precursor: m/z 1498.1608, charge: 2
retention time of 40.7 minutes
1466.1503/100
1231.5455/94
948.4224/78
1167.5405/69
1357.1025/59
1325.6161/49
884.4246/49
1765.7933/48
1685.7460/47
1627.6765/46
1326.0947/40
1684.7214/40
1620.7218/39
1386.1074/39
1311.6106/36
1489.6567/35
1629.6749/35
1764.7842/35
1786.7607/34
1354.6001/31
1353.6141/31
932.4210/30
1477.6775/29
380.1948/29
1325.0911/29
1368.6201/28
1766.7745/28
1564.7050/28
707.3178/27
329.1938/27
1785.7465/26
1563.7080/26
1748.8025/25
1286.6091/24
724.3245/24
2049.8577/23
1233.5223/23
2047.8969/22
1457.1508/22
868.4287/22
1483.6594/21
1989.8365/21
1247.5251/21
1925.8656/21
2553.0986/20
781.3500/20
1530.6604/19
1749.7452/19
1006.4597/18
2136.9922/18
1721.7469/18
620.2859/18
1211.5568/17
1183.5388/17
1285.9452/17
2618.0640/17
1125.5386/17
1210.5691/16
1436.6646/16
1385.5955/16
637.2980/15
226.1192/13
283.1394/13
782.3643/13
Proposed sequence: GP[Oxidation]PGPAGSSGPQGFTGPP[Oxidation]GEP[Oxidation]GEAGASGP[Oxidation]M[Oxidation]GPR (very low); or GPP[Oxidation]GPAGSSGPQGFTGPP[Oxidation]GEPGEAGASGP[Oxidation]M[Oxidation]GP[Oxidation]R (very low)
Positional isomers that this scan does not fully resolve.
Measured neutral mass: 2994.307 Da
Explained peaks (first sequence): int GPA at 226.1192, int GPQ at 283.1394, y3 at 329.1938, int PGPAG at 380.1948, b8 at 637.2980, b9 at 724.3245, b10 at 781.3500, y10-CH4SO at 868.4287, y10 at 932.4210, b12 at 1006.4597, y13-CH4SO at 1167.5405, b14 at 1210.5691, y13 at 1231.5455, b15 at 1311.6106, b16 at 1368.6201, parent-NH3++ at 1489.6567, y16 at 1530.6604, y17-CH4SO at 1563.7080, y17-CH4SO isotope at 1564.7050, y18-CH4SO at 1620.7218, y17 at 1627.6765, y18 at 1684.7214, b20 at 1764.7842, b20 isotope at 1765.7933, y19 at 1785.7465, y19 isotope at 1786.7607, y21-CH4SO at 1925.8656, y21 at 1989.8365

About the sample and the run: The sample: material: bone; organism: Xiphias gladius (swordfish); extract: EDTA-decalcified, heat-gelatinized collagen, trypsin digest. Digestion of the proteins employed trypsin. These are HCD spectra acquired on Q Exactive.